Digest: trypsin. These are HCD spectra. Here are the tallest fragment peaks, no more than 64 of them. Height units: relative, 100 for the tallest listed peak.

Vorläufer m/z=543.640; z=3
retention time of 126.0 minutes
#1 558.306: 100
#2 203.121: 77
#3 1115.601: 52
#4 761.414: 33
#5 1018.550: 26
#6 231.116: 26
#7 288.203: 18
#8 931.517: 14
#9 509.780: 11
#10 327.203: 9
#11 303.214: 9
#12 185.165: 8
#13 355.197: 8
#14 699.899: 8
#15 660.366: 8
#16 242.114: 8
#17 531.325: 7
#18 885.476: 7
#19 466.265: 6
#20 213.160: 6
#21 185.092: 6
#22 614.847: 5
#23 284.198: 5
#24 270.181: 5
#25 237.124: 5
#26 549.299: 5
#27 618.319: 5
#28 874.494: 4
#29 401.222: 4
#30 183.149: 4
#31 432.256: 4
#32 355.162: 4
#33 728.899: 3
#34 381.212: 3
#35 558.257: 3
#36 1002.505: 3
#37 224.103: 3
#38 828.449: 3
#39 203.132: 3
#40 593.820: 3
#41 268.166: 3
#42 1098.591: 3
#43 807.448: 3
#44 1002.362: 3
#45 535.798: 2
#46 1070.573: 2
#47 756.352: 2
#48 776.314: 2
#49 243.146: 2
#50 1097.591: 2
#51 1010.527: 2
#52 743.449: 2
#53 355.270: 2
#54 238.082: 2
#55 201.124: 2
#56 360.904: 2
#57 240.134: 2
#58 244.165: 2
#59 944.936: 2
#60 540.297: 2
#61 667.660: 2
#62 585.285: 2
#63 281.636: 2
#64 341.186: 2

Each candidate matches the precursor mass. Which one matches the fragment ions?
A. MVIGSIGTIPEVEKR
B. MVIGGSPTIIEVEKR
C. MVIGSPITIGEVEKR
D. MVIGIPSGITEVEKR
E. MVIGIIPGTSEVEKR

Selected: D, MVIGIPSGITEVEKR. Matched fragment ions of the b and y series: 9 for A, 9 for B, 11 for C, 18 for D and 12 for E.

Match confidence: 99%
Ion assignments:
- y10^2+, 558.306
- a2, 203.121
- y10, 1115.601
- y6, 761.414
- y9, 1018.550
- b2, 231.116
- y8, 931.517
- y9^2+, 509.780
- y2, 303.214
- VI-CO internal, 185.165
- GIPS internal, 355.197
- y13^2+, 699.899
- y5, 660.366
- PSG internal, 242.114
- y4, 531.325
- y8^2+, 466.265
- VI internal, 213.160
- PS internal, 185.092
- y11^2+, 614.847
- IGI internal, 284.198
- VIG internal, 270.181
- y10-H2O^2+, 549.299
- y7, 874.494
- b4, 401.222
- y3, 432.256
- y6^2+, 381.212
- PSG-H2O internal, 224.103
- GIP internal, 268.166
- b11, 1098.591
- y10-H2O, 1097.591
- PSGITE internal, 585.285